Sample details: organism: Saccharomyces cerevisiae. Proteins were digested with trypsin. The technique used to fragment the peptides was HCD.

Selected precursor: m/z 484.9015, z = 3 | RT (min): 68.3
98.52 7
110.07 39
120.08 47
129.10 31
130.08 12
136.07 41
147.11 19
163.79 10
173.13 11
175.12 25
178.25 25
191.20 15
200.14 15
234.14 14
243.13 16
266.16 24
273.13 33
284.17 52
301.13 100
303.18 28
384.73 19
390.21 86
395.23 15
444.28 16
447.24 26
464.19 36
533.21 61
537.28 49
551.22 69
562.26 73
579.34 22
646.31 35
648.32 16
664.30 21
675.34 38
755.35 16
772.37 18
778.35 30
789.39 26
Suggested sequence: HYYSLNIDYHK
Estimated confidence: almost certain
Modifications: none | Chemical formula: C68H93N17O19 | Theoretical neutral mass: 1451.6834 Da | Precursor error: -0.5 ppm | Share of listed intensity explained: 61% | Bond coverage: 9 of 10 | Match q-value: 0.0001 | Observed mass: 1451.683 Da
Interpreted peaks:
98.52 7 ?
110.07 39 H immonium
120.08 47 ?
129.10 31 y1-H2O+
130.08 12 y1-NH3+
136.07 41 Y immonium
147.11 19 y1+
163.79 10 ?
173.13 11 ?
175.12 25 ?
178.25 25 ?
191.20 15 ?
200.14 15 ?
234.14 14 ?
243.13 16 ?
266.16 24 y2-H2O+
273.13 33 a2+
284.17 52 y2+
301.13 100 b2+
303.18 28 ?
384.73 19 ?
390.21 86 ?
395.23 15 ?
444.28 16 ?
447.24 26 y3+
464.19 36 b3+
533.21 61 b4-H2O+
537.28 49 ?
551.22 69 b4+
562.26 73 y4+
579.34 22 ?
646.31 35 ?
648.32 16 ?
664.30 21 b5+
675.34 38 y5+
755.35 16 ?
772.37 18 y6-NH3+
778.35 30 b6+
789.39 26 y6+